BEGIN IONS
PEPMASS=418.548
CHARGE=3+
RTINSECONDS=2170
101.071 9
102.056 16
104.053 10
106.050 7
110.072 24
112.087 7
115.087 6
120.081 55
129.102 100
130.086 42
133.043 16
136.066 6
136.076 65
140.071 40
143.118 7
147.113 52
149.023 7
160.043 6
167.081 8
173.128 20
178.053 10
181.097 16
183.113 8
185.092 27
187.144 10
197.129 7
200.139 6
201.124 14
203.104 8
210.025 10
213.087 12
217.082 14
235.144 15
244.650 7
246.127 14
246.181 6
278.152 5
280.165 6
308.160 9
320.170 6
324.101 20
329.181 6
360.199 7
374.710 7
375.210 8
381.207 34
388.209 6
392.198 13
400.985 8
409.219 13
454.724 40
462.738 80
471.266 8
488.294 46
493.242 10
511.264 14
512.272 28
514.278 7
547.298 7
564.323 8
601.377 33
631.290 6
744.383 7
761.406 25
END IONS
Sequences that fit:
1. ETVYC(+57.02)IGQRK	99%
Modifications: carbamidomethylation on C5 | Formula: C53H88N16O17S | Monoisotopic mass: 1252.6234 Da | Source protein: SH2/SH3 adapter protein NCK1 (NCK1, P16333) | Organism: Homo sapiens | Neutral mass: 1252.622 Da
Peak labels: 101.07 imm(Q); 102.06 a1; 112.09 imm(R-NH3); 129.10 y1-H2O; 130.09 y1-NH3; 133.04 imm(C(cam)); 136.08 imm(Y); 147.11 y1; 173.13 internal TV-CO; 183.11 internal TV-H2O; 201.12 internal TV; 203.10 a2; 213.09 b2-H2O; 244.65 y4 2+; 324.10 internal YC(+57.02); 381.21 y6 2+; 462.74 y7 2+; 471.27 y4-NH3; 488.29 y4; 512.27 y8 2+; 601.38 y5; 744.38 y6-NH3; 761.41 y6

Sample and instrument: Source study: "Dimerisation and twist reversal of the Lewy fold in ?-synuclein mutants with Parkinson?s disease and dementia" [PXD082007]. The sample originates from Homo sapiens. Recorded for this sample: material: brain; extract: sarkosyl-insoluble fraction; method: label-free LC-MS/MS, Q Exactive Plus. The protease here was trypsin. Peptide fragmentation: HCD.